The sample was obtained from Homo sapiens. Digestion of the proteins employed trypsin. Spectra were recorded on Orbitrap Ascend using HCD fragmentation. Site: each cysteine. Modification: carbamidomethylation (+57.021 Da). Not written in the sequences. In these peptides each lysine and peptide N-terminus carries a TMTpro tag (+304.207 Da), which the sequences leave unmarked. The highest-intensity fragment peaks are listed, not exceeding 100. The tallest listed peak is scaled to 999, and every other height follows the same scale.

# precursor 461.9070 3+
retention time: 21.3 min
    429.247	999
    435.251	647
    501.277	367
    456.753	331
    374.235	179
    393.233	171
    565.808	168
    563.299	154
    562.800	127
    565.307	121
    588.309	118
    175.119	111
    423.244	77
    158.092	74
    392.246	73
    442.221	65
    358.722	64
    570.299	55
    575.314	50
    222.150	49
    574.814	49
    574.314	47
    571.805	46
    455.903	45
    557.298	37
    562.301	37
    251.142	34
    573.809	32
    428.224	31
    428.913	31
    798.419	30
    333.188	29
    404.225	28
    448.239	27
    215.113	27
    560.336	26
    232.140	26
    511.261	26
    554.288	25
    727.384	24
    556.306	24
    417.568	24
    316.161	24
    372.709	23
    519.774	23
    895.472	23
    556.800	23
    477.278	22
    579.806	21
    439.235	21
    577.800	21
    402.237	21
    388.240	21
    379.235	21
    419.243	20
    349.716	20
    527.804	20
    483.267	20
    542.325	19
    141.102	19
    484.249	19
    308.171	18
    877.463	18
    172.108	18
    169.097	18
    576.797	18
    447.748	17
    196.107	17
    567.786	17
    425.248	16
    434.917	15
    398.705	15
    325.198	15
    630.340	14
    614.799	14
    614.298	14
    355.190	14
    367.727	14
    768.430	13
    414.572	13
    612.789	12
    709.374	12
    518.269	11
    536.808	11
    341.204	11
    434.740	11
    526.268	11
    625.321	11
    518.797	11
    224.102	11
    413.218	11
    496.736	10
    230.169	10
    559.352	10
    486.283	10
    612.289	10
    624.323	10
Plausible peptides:
- S(ph)PARSPATGR (confidence 0.98)
Theoretical neutral mass: 1382.6992 Da
Intensity explained: 52%
Bond coverage: 8 of 9
Precursor neutral mass: 1382.699 Da
Stretches of unproven order: P2-A3
Ions assigned: 429.25 precursor-H3PO4^3, 501.28 y5, 456.75 y9^2, 393.23 b5-H3PO4^2, 588.31 y6, 175.12 y1, 158.09 y1-NH3, 442.22 b5^2, 570.30 y6-H2O, 455.90 precursor-H2O^3, 251.14 y5^2, 798.42 y8-NH3, 333.19 y3, 404.23 y4, 448.24 y9-NH3^2, 215.11 y2-NH3, 232.14 y2, 727.38 y7-NH3, 556.31 b9-H3PO4^2, 316.16 y3-NH3, 372.71 y7^2, 895.47 y9-NH3, 477.28 b7-H3PO4^2, 349.72 b4-H3PO4^2, 527.80 b8-H3PO4^2, 483.27 y5-H2O, 542.33 b3-H3PO4, 141.10 int(PA-CO), 484.25 y5-NH3, 169.10 int(PA), 447.75 y9-H2O^2, 567.79 b8-H2O^2, 398.71 b4^2, 325.20 int(PAR), 526.27 b7^2